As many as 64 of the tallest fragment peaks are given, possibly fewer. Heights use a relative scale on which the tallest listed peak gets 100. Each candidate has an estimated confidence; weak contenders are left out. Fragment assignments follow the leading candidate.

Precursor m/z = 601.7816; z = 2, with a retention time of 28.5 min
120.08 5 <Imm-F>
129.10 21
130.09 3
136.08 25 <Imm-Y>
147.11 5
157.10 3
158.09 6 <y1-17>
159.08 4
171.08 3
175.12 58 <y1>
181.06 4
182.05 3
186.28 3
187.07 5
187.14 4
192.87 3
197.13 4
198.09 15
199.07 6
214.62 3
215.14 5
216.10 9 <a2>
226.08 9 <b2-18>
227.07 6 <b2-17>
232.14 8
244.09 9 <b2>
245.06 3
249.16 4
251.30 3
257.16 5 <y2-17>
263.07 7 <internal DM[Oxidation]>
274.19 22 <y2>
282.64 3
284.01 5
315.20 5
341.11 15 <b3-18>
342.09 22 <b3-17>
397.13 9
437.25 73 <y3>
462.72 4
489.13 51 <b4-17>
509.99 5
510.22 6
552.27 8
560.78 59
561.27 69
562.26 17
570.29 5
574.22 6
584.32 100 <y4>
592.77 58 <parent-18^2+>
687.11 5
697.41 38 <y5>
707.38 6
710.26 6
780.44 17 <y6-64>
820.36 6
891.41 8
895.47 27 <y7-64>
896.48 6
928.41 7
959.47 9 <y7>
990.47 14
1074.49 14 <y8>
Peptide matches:
- QDDM[Oxidation]LFYVR - 0.99
PTMs: oxidation on M4 | Formula: C53H79N13O17S | Calculated mass: 1201.5438 Da | Precursor error: +4.1 ppm | Intensity explained: 61% | Bond coverage: 7 of 8 | Observed mass: 1201.549 Da

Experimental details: Sample from Homo sapiens. Protease used: trypsin. Fragmentation by HCD.